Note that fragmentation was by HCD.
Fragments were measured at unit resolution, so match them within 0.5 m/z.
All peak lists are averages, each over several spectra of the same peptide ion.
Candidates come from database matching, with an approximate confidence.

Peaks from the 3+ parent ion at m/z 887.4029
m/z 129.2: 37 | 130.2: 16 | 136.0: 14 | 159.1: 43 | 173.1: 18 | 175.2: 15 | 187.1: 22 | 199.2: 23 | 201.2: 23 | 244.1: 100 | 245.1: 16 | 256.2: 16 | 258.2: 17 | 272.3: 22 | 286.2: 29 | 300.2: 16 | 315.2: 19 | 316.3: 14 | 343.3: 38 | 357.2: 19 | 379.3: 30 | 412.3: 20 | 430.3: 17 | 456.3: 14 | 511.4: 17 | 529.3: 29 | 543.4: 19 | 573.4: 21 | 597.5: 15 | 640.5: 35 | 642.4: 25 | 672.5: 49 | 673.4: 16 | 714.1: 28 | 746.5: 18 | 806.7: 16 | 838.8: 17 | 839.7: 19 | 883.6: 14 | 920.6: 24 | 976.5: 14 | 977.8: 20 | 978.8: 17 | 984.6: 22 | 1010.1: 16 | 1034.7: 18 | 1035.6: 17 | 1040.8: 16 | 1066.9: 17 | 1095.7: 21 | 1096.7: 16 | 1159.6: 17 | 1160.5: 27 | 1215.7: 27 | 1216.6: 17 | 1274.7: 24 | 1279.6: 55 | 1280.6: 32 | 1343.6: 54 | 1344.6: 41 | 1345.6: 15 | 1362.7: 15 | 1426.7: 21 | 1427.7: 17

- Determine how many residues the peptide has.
  It contains 23 residues.

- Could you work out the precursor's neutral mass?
  It is 2659.187 Da, since (m/z − 1.00728) × 3 gives that value.

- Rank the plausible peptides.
  SGVVWLDQVSVM[Oxidation]PM[Oxidation]DTYM[Oxidation]GHGFR [99%]

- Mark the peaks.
  m/z 159.1: imm W
m/z 175.2: y1
m/z 244.1: b3
m/z 343.3: b4
m/z 379.3: y3
m/z 511.4: b5-H2O
m/z 529.3: b5
m/z 573.4: y5
m/z 642.4: b6
m/z 672.5: y11++
m/z 806.7: y20+++
m/z 883.6: y7
m/z 984.6: b9
m/z 1010.1: y17++
m/z 1066.9: y18++
m/z 1159.6: y19++
m/z 1343.6: y11
m/z 1344.6: y11 iso1

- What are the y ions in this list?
  y1, y3, y5, y7, y11, y17, y18, y19 and y20.

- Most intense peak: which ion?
  Peak at m/z 244.1, assigned b3: the first 3 residues (SGV), charge 1+.

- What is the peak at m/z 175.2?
  The peak at m/z 175.2 comes from y1, that is, the last residue (R), charge 1+.